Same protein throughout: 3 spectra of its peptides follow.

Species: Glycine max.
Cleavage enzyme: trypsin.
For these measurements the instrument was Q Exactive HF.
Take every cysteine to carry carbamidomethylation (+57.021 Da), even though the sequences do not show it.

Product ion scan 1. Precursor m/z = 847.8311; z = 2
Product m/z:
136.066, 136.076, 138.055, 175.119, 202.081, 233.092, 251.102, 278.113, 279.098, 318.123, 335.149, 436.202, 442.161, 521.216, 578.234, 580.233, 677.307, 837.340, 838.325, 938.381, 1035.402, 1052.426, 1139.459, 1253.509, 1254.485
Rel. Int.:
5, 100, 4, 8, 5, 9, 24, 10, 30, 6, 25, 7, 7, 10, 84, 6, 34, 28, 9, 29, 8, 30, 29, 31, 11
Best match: YDYNSNTCVGGECR 0.99
Peaks accounted for:
* 175.119 = y1
* 335.149 = y2
* 521.216 = y4
* 578.234 = y5
* 677.307 = y6
* 837.340 = y7
* 938.381 = y8
* 1052.426 = y9
* 1139.459 = y10
* 1253.509 = y11
* 279.098 = b2
* 442.161 = b3
* 318.123 = y2-NH3
* 1035.402 = y9-NH3
* 251.102 = a2
* 202.081 = int NS
* 278.113 = int YN
* 136.076 = immonium Y

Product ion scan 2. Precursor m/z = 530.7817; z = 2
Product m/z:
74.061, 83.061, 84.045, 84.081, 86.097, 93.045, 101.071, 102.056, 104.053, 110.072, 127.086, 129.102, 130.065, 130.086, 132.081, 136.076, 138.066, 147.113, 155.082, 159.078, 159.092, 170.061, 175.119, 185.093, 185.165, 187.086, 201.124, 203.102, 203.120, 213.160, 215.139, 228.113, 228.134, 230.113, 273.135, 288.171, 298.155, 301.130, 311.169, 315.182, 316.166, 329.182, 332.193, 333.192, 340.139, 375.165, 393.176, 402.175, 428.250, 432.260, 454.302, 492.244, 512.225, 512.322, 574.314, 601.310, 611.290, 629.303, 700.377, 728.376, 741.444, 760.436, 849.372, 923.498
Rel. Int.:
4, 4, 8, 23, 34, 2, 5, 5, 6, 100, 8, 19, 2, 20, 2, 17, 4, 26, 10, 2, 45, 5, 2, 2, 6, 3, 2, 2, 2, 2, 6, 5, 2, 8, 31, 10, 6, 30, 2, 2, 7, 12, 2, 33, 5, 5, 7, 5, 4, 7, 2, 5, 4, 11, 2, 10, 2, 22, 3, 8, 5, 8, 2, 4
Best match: HYTQVVWK 0.99
Peaks accounted for:
* 147.113 = y1
* 333.192 = y2
* 432.260 = y3
* 760.436 = y6
* 923.498 = y7
* 301.130 = b2
* 402.175 = b3
* 629.303 = b5
* 728.376 = b6
* 129.102 = y1-H2O
* 130.086 = y1-NH3
* 315.182 = y2-H2O
* 316.166 = y2-NH3
* 512.225 = b4-H2O
* 611.290 = b5-H2O
* 273.135 = a2
* 601.310 = a5
* 700.377 = a6
* 228.134 = int QV
* 230.113 = int TQ
* 311.169 = int TQV-H2O
* 329.182 = int TQV
* 375.165 = int YTQ-H2O
* 393.176 = int YTQ
* 428.250 = int TQVV
* 492.244 = int YTQV
* 74.061 = immonium T
* 84.045 = immonium Q-NH3
* 84.081 = immonium K-NH3
* 101.071 = immonium Q
* 110.072 = immonium H
* 136.076 = immonium Y
* 159.092 = immonium W

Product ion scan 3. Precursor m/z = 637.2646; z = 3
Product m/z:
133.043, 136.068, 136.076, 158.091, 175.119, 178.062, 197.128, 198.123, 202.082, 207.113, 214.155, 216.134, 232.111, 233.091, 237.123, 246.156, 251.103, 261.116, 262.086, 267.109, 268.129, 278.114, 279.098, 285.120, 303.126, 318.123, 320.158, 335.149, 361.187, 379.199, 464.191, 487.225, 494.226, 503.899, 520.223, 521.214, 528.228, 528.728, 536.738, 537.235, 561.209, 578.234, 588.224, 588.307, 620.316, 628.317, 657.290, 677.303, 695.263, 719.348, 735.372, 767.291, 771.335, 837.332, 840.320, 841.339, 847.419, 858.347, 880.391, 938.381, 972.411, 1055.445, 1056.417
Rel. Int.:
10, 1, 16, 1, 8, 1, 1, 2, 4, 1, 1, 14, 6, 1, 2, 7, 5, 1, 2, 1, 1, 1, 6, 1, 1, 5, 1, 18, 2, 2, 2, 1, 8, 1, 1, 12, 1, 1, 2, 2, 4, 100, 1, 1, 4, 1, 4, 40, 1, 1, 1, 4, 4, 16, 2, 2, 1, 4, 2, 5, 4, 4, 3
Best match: SKYDYNSNTCVGGECR 0.99
Peaks accounted for:
* 175.119 = y1
* 335.149 = y2
* 464.191 = y3
* 521.214 = y4
* 578.234 = y5
* 677.303 = y6
* 837.332 = y7
* 938.381 = y8
* 216.134 = b2
* 379.199 = b3
* 494.226 = b4
* 657.290 = b5
* 771.335 = b6
* 972.411 = b8
* 537.235 = b9++
* 158.091 = y1-NH3
* 318.123 = y2-NH3
* 561.209 = y5-NH3
* 198.123 = b2-H2O
* 361.187 = b3-H2O
* 841.339 = b7-NH3
* 1055.445 = b9-H2O
* 1056.417 = b9-NH3
* 528.228 = b9-H2O++
* 202.082 = int NS
* 251.103 = int YD-CO
* 262.086 = int TC
* 278.114 = int YN
* 279.098 = int YD
* 133.043 = immonium C(cam)
* 136.076 = immonium Y
* 528.728 = b9-H2O++ M+1

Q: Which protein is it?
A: Pathosis-related protein 1 (PR1-8, K7M9X3).

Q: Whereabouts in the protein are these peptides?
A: SKYDYNSNTCVGGECR (107-122), YDYNSNTCVGGECR (109-122), HYTQVVWK (123-130).

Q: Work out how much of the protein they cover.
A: 15% (24 of 165 residues).